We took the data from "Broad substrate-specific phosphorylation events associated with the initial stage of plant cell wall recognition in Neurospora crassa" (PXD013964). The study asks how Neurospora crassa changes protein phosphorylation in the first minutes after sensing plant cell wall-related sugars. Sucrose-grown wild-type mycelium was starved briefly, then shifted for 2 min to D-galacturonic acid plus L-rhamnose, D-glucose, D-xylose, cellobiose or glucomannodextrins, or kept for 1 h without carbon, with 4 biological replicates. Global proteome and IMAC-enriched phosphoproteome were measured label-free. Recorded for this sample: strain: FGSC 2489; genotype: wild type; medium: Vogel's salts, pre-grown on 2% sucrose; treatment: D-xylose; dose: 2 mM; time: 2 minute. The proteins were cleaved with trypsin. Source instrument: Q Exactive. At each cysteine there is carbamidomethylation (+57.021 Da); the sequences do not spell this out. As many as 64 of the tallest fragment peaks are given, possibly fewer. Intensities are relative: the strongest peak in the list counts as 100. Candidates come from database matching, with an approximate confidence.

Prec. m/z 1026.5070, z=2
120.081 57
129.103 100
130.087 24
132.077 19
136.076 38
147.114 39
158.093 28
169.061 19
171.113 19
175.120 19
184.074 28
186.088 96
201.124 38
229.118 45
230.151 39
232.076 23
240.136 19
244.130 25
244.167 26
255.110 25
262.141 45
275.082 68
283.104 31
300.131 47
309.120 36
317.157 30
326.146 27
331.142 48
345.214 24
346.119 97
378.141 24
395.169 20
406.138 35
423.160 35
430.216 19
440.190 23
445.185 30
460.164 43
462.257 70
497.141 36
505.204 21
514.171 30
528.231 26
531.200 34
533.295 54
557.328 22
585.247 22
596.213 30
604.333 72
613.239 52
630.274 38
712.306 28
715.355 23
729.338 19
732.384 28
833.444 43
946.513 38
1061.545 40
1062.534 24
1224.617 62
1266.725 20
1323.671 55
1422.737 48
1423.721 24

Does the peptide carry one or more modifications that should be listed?
No modification to report.

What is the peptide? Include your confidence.
- NANCAVVVYDITQAASLDK (very strong)

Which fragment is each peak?
m/z 147.114: y1
m/z 262.141: y2
m/z 462.257: y4
m/z 533.295: y5
m/z 604.333: y6
m/z 732.384: y7
m/z 833.444: y8
m/z 946.513: y9
m/z 1061.545: y10
m/z 1224.617: y11
m/z 1323.671: y12
m/z 1422.737: y13
m/z 186.088: b2
m/z 300.131: b3
m/z 460.164: b4
m/z 531.200: b5
m/z 630.274: b6
m/z 729.338: b7
m/z 129.103: y1-H2O
m/z 130.087: y1-NH3
m/z 244.130: y2-H2O
m/z 715.355: y7-NH3
m/z 169.061: b2-NH3
m/z 283.104: b3-NH3
m/z 514.171: b5-NH3
m/z 613.239: b6-NH3
m/z 712.306: b7-NH3
m/z 158.093: a2
m/z 171.113: internal AV
m/z 201.124: internal SL
m/z 229.118: internal DI
m/z 232.076: internal CA
m/z 275.082: internal NC
m/z 331.142: internal CAV
m/z 346.119: internal ANC
m/z 430.216: internal CAVV
m/z 445.185: internal NCAV
m/z 136.076: Y immonium

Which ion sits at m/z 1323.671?
m/z 1323.671 is due to y12, that is, the last 12 residues (VYDITQAASLDK), charge 1+.

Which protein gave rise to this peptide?
RAB GTPase Ypt5 (NCU00895, Q7SFD7), residues 92 to 110.